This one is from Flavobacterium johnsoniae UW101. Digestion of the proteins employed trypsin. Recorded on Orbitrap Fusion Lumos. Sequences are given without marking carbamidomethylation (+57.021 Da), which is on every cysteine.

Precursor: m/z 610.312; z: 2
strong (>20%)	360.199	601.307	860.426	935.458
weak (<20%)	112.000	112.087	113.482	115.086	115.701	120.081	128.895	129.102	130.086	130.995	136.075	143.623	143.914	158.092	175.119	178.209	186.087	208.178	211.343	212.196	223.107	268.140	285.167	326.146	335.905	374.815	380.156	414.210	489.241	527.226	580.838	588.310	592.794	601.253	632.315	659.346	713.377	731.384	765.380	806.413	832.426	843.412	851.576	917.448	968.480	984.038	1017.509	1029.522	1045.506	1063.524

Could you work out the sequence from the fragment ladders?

The uncharged mass of the precursor at m/z 610.312 (2+) is 1218.609 Da.

y series, C-terminal residue first, counted from water plus a proton (19.018):
y1 175.119: +156.101 = R
y3 360.199: +185.080 = a gap, perhaps A + N, or G + Q
y4 489.241: +129.042 = E
y5 588.310: +99.069 = V
y6 659.346: +71.036 = A
y7 806.413: +147.067 = F
y8 935.458: +129.045 = E
Gap from the last y ion to MH+: 284.16 = a gap, perhaps Q + R

b ladder (N-terminus first), start = proton (1.007):
b2 285.167: +284.160 = a gap, perhaps Q + R
b3 414.210: +129.043 = E
b5 632.315: +218.105 = a gap, perhaps A + F
b6 731.384: +99.069 = V
b7 860.426: +129.042 = E
b8 917.448: +57.022 = G
b9 1045.506: +128.058 = Q
The whole peptide (MH+ - H2O) lies 156.10 above the last b ion, matching R

Partial sequence: [284.160 Da]EFAVEGQR.

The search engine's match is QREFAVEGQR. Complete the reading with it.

QR accounts for the 284.160 gap (calc. 284.160).
Peptide mass: 1218.611 Da (calculated).

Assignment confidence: confident, 99%
Peak identities:
112.09  R-NH3 immonium
120.08  F immonium
158.09  y1-NH3
175.12  y1
186.09  int(GQ)
268.14  b2-NH3
285.17  b2
360.20  y3
414.21  b3
489.24  y4
588.31  y5
601.31  p-H2O^2+
632.32  b5
659.35  y6
713.38  b6-H2O
731.38  b6
806.41  y7
832.43  a7
860.43  b7
917.45  b8
935.46  y8
1017.51  a9
1045.51  b9